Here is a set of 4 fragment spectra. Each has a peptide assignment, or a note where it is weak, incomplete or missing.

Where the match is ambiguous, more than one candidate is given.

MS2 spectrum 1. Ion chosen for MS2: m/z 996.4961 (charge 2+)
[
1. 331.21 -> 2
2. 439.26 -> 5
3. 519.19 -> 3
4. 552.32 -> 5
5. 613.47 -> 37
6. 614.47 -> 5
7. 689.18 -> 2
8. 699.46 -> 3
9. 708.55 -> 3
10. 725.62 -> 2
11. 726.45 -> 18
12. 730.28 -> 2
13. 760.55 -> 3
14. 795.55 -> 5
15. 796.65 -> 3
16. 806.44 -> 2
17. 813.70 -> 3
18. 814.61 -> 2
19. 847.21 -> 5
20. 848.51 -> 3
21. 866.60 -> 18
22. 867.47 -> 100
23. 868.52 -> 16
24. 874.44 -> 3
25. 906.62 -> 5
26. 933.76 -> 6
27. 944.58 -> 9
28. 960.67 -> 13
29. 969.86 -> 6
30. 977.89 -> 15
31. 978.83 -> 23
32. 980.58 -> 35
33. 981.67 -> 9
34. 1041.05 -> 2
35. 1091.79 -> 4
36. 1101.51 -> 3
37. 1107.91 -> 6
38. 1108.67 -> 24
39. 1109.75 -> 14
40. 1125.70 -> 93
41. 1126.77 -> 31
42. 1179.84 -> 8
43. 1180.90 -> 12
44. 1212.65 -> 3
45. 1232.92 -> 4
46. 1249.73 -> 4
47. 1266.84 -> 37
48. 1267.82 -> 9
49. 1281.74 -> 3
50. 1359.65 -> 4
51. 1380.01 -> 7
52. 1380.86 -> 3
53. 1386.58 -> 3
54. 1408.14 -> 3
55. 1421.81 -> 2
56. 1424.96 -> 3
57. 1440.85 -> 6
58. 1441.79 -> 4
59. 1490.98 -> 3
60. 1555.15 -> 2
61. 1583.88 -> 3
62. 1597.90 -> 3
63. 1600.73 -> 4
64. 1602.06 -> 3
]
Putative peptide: [+27.9949]-LASQNALSAQLPAFC[+57.0215]SSAK - 85%
Formula: C85H138N24O29S
Cleavages seen: 8 of 18
Order taken from the database: L1-S3, Q4-A6, S8-A9, P12-A13, C15-K19
Explained peaks:
[
1. 331.21 -> 2 (unknown)
2. 439.26 -> 5 (unknown)
3. 519.19 -> 3 (unknown)
4. 552.32 -> 5 (y(5))
5. 613.47 -> 37 (b(6))
6. 614.47 -> 5 (b(6) isotope)
7. 689.18 -> 2 (unknown)
8. 699.46 -> 3 (y(6))
9. 708.55 -> 3 (b(7)-H2O)
10. 725.62 -> 2 (unknown)
11. 726.45 -> 18 (b(7))
12. 730.28 -> 2 (unknown)
13. 760.55 -> 3 (unknown)
14. 795.55 -> 5 (b(8)-H2O)
15. 796.65 -> 3 (b(8)-H2O isotope)
16. 806.44 -> 2 (unknown)
17. 813.70 -> 3 (unknown)
18. 814.61 -> 2 (unknown)
19. 847.21 -> 5 (y(16)(2+))
20. 848.51 -> 3 (unknown)
21. 866.60 -> 18 (b(9)-H2O)
22. 867.47 -> 100 (y(8))
23. 868.52 -> 16 (y(8) isotope)
24. 874.44 -> 3 (unknown)
25. 906.62 -> 5 (unknown)
26. 933.76 -> 6 (unknown)
27. 944.58 -> 9 (unknown)
28. 960.67 -> 13 (unknown)
29. 969.86 -> 6 (unknown)
30. 977.89 -> 15 (unknown)
31. 978.83 -> 23 (unknown)
32. 980.58 -> 35 (y(9))
33. 981.67 -> 9 (y(9) isotope)
34. 1041.05 -> 2 (unknown)
35. 1091.79 -> 4 (unknown)
36. 1101.51 -> 3 (unknown)
37. 1107.91 -> 6 (unknown)
38. 1108.67 -> 24 (y(10))
39. 1109.75 -> 14 (y(10) isotope)
40. 1125.70 -> 93 (b(11))
41. 1126.77 -> 31 (b(11) isotope)
42. 1179.84 -> 8 (unknown)
43. 1180.90 -> 12 (unknown)
44. 1212.65 -> 3 (unknown)
45. 1232.92 -> 4 (unknown)
46. 1249.73 -> 4 (y(12)-NH3)
47. 1266.84 -> 37 (y(12))
48. 1267.82 -> 9 (y(12) isotope)
49. 1281.74 -> 3 (unknown)
50. 1359.65 -> 4 (unknown)
51. 1380.01 -> 7 (unknown)
52. 1380.86 -> 3 (unknown)
53. 1386.58 -> 3 (unknown)
54. 1408.14 -> 3 (unknown)
55. 1421.81 -> 2 (unknown)
56. 1424.96 -> 3 (unknown)
57. 1440.85 -> 6 (b(14))
58. 1441.79 -> 4 (b(14) isotope)
59. 1490.98 -> 3 (unknown)
60. 1555.15 -> 2 (unknown)
61. 1583.88 -> 3 (b(15)-NH3)
62. 1597.90 -> 3 (unknown)
63. 1600.73 -> 4 (unknown)
64. 1602.06 -> 3 (unknown)
]

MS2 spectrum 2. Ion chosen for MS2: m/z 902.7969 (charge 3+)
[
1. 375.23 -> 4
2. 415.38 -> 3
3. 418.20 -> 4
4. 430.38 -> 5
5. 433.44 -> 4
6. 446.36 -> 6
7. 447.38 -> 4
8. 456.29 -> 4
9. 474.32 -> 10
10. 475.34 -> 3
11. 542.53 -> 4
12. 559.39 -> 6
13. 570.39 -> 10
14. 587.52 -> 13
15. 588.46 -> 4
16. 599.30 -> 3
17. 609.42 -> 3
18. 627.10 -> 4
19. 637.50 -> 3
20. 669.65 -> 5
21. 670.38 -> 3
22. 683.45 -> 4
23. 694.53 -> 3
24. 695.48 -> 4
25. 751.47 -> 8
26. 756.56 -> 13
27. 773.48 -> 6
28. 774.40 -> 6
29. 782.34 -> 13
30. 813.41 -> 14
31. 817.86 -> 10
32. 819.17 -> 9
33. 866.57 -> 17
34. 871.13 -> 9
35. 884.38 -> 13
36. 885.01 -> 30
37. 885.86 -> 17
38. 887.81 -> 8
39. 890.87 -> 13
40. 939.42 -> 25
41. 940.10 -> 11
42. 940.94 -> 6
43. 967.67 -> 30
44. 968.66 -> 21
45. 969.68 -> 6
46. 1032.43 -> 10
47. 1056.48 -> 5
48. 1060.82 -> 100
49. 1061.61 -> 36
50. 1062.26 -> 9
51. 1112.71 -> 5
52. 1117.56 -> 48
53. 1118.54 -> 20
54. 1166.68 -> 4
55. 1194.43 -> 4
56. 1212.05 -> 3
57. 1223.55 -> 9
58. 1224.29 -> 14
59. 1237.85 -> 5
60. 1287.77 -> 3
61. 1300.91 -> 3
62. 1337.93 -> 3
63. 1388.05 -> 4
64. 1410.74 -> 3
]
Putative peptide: IFNVLGEPVDD[+57.0215]LGPVDTGTTSPIHR - 15% or IFNVLGEPVD[+57.0215]DLGPVDTGTTSPIHR - 15% or IFNVLGEPVDDLGPVD[+57.0215]TGTTSPIHR - 5%
The peaks do not settle the modification site.
Explained peaks (top candidate):
[
1. 375.23 -> 4 (b(3))
2. 415.38 -> 3 (unknown)
3. 418.20 -> 4 (unknown)
4. 430.38 -> 5 (unknown)
5. 433.44 -> 4 (unknown)
6. 446.36 -> 6 (unknown)
7. 447.38 -> 4 (unknown)
8. 456.29 -> 4 (b(4)-H2O)
9. 474.32 -> 10 (b(4))
10. 475.34 -> 3 (b(4) isotope)
11. 542.53 -> 4 (unknown)
12. 559.39 -> 6 (a(5))
13. 570.39 -> 10 (b(5)-NH3)
14. 587.52 -> 13 (b(5))
15. 588.46 -> 4 (b(5) isotope)
16. 599.30 -> 3 (unknown)
17. 609.42 -> 3 (y(5))
18. 627.10 -> 4 (unknown)
19. 637.50 -> 3 (unknown)
20. 669.65 -> 5 (y(13)(2+))
21. 670.38 -> 3 (unknown)
22. 683.45 -> 4 (unknown)
23. 694.53 -> 3 (unknown)
24. 695.48 -> 4 (unknown)
25. 751.47 -> 8 (unknown)
26. 756.56 -> 13 (unknown)
27. 773.48 -> 6 (b(7))
28. 774.40 -> 6 (unknown)
29. 782.34 -> 13 (unknown)
30. 813.41 -> 14 (unknown)
31. 817.86 -> 10 (unknown)
32. 819.17 -> 9 (unknown)
33. 866.57 -> 17 (unknown)
34. 871.13 -> 9 (unknown)
35. 884.38 -> 13 (unknown)
36. 885.01 -> 30 (unknown)
37. 885.86 -> 17 (unknown)
38. 887.81 -> 8 (unknown)
39. 890.87 -> 13 (unknown)
40. 939.42 -> 25 (b(18)-H2O(2+))
41. 940.10 -> 11 (unknown)
42. 940.94 -> 6 (unknown)
43. 967.67 -> 30 (y(18)(2+))
44. 968.66 -> 21 (unknown)
45. 969.68 -> 6 (unknown)
46. 1032.43 -> 10 (y(19)(2+))
47. 1056.48 -> 5 (unknown)
48. 1060.82 -> 100 (y(20)(2+))
49. 1061.61 -> 36 (unknown)
50. 1062.26 -> 9 (unknown)
51. 1112.71 -> 5 (unknown)
52. 1117.56 -> 48 (unknown)
53. 1118.54 -> 20 (unknown)
54. 1166.68 -> 4 (unknown)
55. 1194.43 -> 4 (unknown)
56. 1212.05 -> 3 (unknown)
57. 1223.55 -> 9 (y(23)(2+))
58. 1224.29 -> 14 (unknown)
59. 1237.85 -> 5 (unknown)
60. 1287.77 -> 3 (unknown)
61. 1300.91 -> 3 (unknown)
62. 1337.93 -> 3 (unknown)
63. 1388.05 -> 4 (unknown)
64. 1410.74 -> 3 (unknown)
]

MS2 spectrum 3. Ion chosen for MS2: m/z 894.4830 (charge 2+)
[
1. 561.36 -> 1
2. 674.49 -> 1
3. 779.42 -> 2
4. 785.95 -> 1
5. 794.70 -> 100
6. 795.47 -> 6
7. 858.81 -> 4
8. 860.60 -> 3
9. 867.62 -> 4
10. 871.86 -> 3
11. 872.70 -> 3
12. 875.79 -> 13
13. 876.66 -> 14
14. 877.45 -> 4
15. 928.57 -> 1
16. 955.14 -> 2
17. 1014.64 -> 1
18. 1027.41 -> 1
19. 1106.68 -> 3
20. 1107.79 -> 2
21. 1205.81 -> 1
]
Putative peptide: SIPN[+0.9840]GLVFVGELPYGPK - 85%
Formula: C85H130N18O24
Cleavages seen: 5 of 16
Order taken from the database: S1-I2, P3-V7, F8-V9, G10-E11, P13-K17
Explained peaks:
[
1. 561.36 -> 1 (y(5))
2. 674.49 -> 1 (y(6))
3. 779.42 -> 2 (unknown)
4. 785.95 -> 1 (unknown)
5. 794.70 -> 100 (y(15)(2+))
6. 795.47 -> 6 (unknown)
7. 858.81 -> 4 (unknown)
8. 860.60 -> 3 (y(8))
9. 867.62 -> 4 (unknown)
10. 871.86 -> 3 (unknown)
11. 872.70 -> 3 (unknown)
12. 875.79 -> 13 (unknown)
13. 876.66 -> 14 (unknown)
14. 877.45 -> 4 (unknown)
15. 928.57 -> 1 (b(9))
16. 955.14 -> 2 (unknown)
17. 1014.64 -> 1 (unknown)
18. 1027.41 -> 1 (unknown)
19. 1106.68 -> 3 (y(10))
20. 1107.79 -> 2 (y(10) isotope)
21. 1205.81 -> 1 (unknown)
]

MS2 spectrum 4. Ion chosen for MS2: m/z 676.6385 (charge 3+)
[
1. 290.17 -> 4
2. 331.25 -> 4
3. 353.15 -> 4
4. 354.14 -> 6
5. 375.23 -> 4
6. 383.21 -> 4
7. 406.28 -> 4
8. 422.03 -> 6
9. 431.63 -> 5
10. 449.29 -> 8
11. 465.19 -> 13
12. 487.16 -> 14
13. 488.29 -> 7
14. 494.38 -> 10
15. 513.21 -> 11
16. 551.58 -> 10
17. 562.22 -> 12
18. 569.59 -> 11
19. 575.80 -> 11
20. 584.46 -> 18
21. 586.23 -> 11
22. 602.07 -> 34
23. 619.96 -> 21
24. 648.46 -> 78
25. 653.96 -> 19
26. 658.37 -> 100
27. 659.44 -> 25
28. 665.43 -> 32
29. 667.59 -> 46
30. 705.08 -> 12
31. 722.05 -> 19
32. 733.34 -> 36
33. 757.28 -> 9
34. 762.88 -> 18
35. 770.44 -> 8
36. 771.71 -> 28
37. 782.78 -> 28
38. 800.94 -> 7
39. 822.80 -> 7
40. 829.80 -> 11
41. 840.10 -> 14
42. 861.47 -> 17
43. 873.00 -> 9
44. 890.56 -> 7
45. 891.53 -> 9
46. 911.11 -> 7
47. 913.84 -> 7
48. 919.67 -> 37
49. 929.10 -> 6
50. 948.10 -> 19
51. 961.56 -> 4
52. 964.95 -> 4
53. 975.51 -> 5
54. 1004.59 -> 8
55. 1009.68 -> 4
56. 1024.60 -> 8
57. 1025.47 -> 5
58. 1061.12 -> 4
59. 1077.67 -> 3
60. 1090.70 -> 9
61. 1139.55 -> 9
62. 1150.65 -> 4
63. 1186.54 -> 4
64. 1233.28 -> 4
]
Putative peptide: GNAQGHLIVNYQFVNC[+57.0215]GD, carrying a sodium ion in place of a proton (+21.982 Da) at an undetermined site - 90%
Explained peaks:
[
1. 290.17 -> 4 (unknown)
2. 331.25 -> 4 (unknown)
3. 353.15 -> 4 (b(4)-H2O)
4. 354.14 -> 6 (b(4)-NH3)
5. 375.23 -> 4 (unknown)
6. 383.21 -> 4 (unknown)
7. 406.28 -> 4 (unknown)
8. 422.03 -> 6 (unknown)
9. 431.63 -> 5 (unknown)
10. 449.29 -> 8 (unknown)
11. 465.19 -> 13 (unknown)
12. 487.16 -> 14 (y(4))
13. 488.29 -> 7 (unknown)
14. 494.38 -> 10 (unknown)
15. 513.21 -> 11 (unknown)
16. 551.58 -> 10 (unknown)
17. 562.22 -> 12 (unknown)
18. 569.59 -> 11 (unknown)
19. 575.80 -> 11 (unknown)
20. 584.46 -> 18 (b(11)(2+))
21. 586.23 -> 11 (y(5))
22. 602.07 -> 34 (unknown)
23. 619.96 -> 21 (unknown)
24. 648.46 -> 78 (b(12)(2+))
25. 653.96 -> 19 (unknown)
26. 658.37 -> 100 (unknown)
27. 659.44 -> 25 (unknown)
28. 665.43 -> 32 (unknown)
29. 667.59 -> 46 (unknown)
30. 705.08 -> 12 (unknown)
31. 722.05 -> 19 (b(13)(2+))
32. 733.34 -> 36 (y(6))
33. 757.28 -> 9 (unknown)
34. 762.88 -> 18 (unknown)
35. 770.44 -> 8 (unknown)
36. 771.71 -> 28 (b(14)(2+))
37. 782.78 -> 28 (unknown)
38. 800.94 -> 7 (y(13)(2+))
39. 822.80 -> 7 (unknown)
40. 829.80 -> 11 (y(14)(2+))
41. 840.10 -> 14 (unknown)
42. 861.47 -> 17 (y(7))
43. 873.00 -> 9 (unknown)
44. 890.56 -> 7 (b(9))
45. 891.53 -> 9 (unknown)
46. 911.11 -> 7 (unknown)
47. 913.84 -> 7 (unknown)
48. 919.67 -> 37 (unknown)
49. 929.10 -> 6 (y(16)(2+))
50. 948.10 -> 19 (unknown)
51. 961.56 -> 4 (unknown)
52. 964.95 -> 4 (unknown)
53. 975.51 -> 5 (unknown)
54. 1004.59 -> 8 (b(10))
55. 1009.68 -> 4 (unknown)
56. 1024.60 -> 8 (y(8))
57. 1025.47 -> 5 (y(8) isotope)
58. 1061.12 -> 4 (unknown)
59. 1077.67 -> 3 (unknown)
60. 1090.70 -> 9 (unknown)
61. 1139.55 -> 9 (unknown)
62. 1150.65 -> 4 (b(11)-NH3)
63. 1186.54 -> 4 (unknown)
64. 1233.28 -> 4 (unknown)
]

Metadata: Sample from Populus tremula x Populus alba. Peptides were produced with trypsin as the protease. Instrument used: LTQ Orbitrap Velos. Fragment tolerance: 0.5 m/z.